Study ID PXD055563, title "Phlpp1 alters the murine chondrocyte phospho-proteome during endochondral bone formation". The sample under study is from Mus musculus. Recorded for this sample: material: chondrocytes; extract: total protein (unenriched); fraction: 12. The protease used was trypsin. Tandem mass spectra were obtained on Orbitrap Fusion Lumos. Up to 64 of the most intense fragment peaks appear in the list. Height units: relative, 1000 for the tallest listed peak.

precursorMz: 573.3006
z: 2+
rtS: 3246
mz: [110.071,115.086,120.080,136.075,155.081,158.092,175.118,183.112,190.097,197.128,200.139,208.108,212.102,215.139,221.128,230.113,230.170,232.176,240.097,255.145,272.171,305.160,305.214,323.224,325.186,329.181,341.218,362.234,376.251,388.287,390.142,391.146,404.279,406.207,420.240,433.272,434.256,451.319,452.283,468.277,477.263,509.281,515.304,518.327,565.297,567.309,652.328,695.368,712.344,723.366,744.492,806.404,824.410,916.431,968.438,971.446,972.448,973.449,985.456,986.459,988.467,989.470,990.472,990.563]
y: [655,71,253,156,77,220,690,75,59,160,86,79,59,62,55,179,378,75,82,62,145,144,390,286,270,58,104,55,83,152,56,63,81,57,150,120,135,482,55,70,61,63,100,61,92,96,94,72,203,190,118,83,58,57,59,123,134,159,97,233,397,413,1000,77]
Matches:
- (+304.21)-EMSATFR | 0.98
Monoisotopic mass: 1144.5871 Da
Precursor mass error: -0.4 ppm
Explained intensity: 25%
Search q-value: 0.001
From protein: Lysophosphatidic acid receptor 1 (Lpar1, P61793)
Position in protein: 317-323
Stretches of unproven order: none
Fragment assignments: y1 at 175.118, cleaved tag at 305.214, F immonium at 120.080, y1-NH3 at 158.092, y6 at 712.344, b4 at 723.366, y2-NH3 at 305.160, b1 at 434.256, b3 at 652.328, b2 at 565.297, b5-H2O at 806.404, a4 at 695.368, b5 at 824.410, y3-NH3 at 406.207